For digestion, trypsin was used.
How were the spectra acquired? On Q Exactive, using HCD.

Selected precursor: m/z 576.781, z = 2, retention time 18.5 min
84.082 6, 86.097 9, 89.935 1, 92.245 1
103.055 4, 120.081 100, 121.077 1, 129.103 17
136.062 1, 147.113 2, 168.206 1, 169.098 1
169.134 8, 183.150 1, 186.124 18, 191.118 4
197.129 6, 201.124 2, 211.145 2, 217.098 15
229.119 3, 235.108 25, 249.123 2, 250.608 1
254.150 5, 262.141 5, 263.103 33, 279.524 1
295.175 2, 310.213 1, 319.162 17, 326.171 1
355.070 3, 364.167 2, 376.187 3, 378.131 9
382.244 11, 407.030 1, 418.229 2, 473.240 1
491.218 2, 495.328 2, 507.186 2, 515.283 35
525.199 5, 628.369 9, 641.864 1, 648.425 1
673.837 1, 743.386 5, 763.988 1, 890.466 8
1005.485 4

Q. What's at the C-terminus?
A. The residue is aspartate (D).

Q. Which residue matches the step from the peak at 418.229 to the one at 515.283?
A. Taking the difference yields 97.054, in agreement with proline (P), residue mass 97.053.

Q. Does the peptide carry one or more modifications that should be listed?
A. No.

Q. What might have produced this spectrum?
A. FDFDLPVGKD
Confidence in the match: 99%

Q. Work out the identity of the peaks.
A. 84.08 = K-NH3 immonium | 86.10 = L/I immonium | 120.08 = F immonium | 169.13 = int(PV-CO) | 183.15 = int(LP-CO) | 186.12 = int(GK) | 197.13 = int(PV) | 201.12 = int(DL-CO) | 211.15 = int(LP) | 229.12 = int(DL) | 235.11 = a2 | 254.15 = int(PVG) | 262.14 = y2 | 263.10 = b2 | 310.21 = int(LPV) | 319.16 = y3 | 326.17 = int(DLP) | 376.19 = int(FDL) | 378.13 = int(DFD) | 382.24 = int(PVGK) | 418.23 = y4 | 473.24 = int(FDLP) | 491.22 = int(DFDL) | 507.19 = b4-H2O | 515.28 = y5 | 525.20 = b4 | 628.37 = y6 | 743.39 = y7 | 890.47 = y8 | 1005.49 = y9

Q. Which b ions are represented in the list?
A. b2 and b4.

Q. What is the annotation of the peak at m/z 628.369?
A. The annotation at m/z 628.369 is y6, which stands for the last 6 residues (LPVGKD), charge 1+.

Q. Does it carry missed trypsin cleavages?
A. 1 missed: after K9.